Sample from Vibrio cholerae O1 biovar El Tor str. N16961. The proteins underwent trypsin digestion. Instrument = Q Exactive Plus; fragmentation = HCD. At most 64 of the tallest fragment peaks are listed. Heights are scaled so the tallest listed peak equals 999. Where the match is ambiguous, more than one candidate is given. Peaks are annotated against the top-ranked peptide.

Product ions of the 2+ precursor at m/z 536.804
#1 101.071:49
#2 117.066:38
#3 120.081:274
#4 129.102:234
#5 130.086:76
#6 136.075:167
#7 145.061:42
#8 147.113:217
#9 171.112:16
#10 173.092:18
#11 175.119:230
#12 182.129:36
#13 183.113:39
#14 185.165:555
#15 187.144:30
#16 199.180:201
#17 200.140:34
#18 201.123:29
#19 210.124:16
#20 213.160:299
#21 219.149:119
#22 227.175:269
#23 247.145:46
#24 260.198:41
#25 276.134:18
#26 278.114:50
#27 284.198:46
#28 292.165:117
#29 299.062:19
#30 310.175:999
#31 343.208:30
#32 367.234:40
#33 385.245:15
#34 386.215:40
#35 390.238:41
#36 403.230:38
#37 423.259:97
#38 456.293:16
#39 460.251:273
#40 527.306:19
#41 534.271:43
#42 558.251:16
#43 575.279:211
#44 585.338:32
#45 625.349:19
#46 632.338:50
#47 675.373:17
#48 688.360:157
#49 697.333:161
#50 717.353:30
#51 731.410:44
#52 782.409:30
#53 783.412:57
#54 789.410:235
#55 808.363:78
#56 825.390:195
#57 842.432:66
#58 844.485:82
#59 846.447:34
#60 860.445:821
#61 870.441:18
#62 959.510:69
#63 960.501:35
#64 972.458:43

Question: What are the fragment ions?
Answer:
175.119  y1 +R
403.230  y3 +ID
460.251  y4 +G
575.279  y5 +D
688.360  y6 +I
789.410  y7 +T
860.445  y8 +A
959.510  y9 +V
213.160  b2 +LV
284.198  b3 +A
385.245  b4 +T
558.251  y5-NH3
842.432  y8-H2O
367.234  b4-H2O
185.165  a2
171.112  internal VA
173.092  internal AT

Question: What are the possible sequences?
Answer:
#1 LVATIDGIDR (99%)